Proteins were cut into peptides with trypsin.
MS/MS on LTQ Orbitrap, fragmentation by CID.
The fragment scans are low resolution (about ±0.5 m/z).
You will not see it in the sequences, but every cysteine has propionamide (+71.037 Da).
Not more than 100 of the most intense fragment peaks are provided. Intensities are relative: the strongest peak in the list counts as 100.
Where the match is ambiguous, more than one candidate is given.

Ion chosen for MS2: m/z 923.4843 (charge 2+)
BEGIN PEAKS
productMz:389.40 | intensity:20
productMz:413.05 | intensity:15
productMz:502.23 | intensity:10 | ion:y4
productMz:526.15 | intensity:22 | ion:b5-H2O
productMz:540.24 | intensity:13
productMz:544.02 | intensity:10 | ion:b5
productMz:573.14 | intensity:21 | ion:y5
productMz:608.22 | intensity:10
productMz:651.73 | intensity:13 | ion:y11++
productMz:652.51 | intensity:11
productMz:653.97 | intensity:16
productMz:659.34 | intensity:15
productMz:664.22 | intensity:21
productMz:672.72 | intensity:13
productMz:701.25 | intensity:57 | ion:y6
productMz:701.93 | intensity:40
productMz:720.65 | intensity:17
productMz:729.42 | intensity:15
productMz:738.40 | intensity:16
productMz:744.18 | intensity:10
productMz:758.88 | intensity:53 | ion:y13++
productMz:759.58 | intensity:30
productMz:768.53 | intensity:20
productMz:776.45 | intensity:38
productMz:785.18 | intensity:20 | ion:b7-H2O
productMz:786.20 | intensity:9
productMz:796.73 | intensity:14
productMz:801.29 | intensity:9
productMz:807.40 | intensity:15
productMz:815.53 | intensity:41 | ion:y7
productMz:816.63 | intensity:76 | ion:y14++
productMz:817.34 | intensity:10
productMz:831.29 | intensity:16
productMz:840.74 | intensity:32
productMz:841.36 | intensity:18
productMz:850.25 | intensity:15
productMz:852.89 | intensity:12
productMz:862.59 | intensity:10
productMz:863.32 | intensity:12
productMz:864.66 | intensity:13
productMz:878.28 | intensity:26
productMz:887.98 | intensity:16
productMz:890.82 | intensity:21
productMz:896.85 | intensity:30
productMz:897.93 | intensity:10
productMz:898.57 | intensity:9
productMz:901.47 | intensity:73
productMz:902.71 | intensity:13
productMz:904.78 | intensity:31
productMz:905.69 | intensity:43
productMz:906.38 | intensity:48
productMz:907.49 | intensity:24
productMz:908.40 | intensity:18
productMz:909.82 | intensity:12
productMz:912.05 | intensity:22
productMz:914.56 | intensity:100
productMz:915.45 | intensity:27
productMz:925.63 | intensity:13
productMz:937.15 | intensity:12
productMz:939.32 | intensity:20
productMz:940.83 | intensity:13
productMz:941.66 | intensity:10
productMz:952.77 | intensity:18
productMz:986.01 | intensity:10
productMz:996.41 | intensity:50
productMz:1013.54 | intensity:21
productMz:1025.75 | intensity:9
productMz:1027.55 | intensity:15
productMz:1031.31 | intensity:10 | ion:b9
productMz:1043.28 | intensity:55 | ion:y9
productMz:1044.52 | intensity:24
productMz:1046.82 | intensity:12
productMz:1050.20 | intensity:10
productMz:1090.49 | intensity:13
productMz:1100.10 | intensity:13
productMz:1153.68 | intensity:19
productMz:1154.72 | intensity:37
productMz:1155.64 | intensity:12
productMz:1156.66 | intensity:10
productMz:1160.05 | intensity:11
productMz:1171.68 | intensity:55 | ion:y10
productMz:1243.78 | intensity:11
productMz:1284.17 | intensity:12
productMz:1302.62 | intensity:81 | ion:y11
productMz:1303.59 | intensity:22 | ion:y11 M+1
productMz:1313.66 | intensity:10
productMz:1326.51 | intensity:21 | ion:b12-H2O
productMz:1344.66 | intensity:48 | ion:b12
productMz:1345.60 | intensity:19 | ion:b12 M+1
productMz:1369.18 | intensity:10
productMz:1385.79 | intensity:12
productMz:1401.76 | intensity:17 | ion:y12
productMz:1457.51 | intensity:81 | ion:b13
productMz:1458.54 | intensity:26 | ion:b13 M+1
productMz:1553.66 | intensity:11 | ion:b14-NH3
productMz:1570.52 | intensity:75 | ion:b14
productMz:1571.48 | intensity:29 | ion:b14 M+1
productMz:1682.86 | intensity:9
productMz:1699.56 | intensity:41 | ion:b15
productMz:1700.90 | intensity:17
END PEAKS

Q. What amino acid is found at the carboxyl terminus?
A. The residue is lysine (K).

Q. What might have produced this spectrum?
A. TIDDVMQEVNKALIEK
Estimated probability: 99%
Alternative assignments: none in contention

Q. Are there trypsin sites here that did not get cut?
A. 1 found, after K11.

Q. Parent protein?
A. UPF0297 protein CPZ25_008945 (CPZ25_008945, A0A4P9C7K7), residues 23 to 38.

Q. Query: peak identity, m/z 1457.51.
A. What appears at m/z 1457.51 is b13, namely the first 13 residues (TIDDVMQEVNKAL), charge 1+.

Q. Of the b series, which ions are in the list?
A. b5, b9, b12, b13, b14 and b15.